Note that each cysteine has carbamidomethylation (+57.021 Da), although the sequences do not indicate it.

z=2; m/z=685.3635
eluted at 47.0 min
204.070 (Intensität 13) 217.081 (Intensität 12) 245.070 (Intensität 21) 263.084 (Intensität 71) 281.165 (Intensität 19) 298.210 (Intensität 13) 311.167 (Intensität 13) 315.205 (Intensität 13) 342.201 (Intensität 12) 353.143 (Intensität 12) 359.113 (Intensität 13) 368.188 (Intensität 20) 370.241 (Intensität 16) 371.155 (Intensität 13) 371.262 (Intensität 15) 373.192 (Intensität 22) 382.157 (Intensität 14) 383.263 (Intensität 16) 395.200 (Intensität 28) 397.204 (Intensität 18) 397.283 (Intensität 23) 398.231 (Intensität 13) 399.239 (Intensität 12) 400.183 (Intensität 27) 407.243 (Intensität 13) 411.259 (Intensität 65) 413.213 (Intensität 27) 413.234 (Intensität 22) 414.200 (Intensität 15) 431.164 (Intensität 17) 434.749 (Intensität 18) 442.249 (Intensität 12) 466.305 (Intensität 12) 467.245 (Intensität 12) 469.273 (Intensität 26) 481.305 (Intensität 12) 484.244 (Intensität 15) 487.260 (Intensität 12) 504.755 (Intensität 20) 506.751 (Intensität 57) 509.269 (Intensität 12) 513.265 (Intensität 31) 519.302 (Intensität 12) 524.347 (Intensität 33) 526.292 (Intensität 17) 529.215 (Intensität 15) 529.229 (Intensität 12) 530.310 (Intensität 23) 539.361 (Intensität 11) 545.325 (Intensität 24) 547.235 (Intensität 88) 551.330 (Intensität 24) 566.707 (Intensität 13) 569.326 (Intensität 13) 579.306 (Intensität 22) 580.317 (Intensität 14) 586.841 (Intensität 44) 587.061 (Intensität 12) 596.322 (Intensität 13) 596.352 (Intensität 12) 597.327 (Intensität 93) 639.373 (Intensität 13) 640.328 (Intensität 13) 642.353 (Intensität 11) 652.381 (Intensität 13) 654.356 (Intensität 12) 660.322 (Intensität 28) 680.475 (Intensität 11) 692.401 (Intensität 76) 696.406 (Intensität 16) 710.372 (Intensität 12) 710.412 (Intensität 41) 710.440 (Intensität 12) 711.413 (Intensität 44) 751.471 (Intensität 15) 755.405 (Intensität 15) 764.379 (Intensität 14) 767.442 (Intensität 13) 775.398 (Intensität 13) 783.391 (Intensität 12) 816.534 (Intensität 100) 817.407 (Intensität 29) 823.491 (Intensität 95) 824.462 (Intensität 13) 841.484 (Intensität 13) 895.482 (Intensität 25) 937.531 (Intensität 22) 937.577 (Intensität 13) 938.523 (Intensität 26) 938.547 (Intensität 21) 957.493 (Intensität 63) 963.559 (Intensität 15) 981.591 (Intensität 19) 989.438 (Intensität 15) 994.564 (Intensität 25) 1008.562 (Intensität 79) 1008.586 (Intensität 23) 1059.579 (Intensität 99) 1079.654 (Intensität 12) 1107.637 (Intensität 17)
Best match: LIADPSLLGGAVDE - 99%
PTMs: none
Mass error: -0.9 ppm
Intensity explained: 35%
Bond coverage: 8 of 13
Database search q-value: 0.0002
Species: Caulobacter vibrioides
Observed mass: 1368.712 Da
Stretches of unproven order: L1-A3, P5-S6, D13-E14
Annotated peaks:
b8: 823.491
b6: 597.327
y6: 547.235
b11: 1008.562
b7-H2O: 692.401
y2: 263.084
internal PSLL: 411.259
y10: 957.493
b7: 710.412
y7: 660.322
b6-H2O: 579.306
b10: 937.531
b4: 413.234
internal IADP: 397.204
b12: 1107.637
y8-H2O: 755.405
a6: 569.326
b3: 298.210
internal ADPS: 371.155
y6-H2O: 529.229

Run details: The analysed material came from Caulobacter vibrioides NA1000. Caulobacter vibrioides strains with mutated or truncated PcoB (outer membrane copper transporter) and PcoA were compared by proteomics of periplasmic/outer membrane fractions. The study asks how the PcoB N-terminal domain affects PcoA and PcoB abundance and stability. Cleaved with trypsin. Mass spectrometer: timsTOF Pro.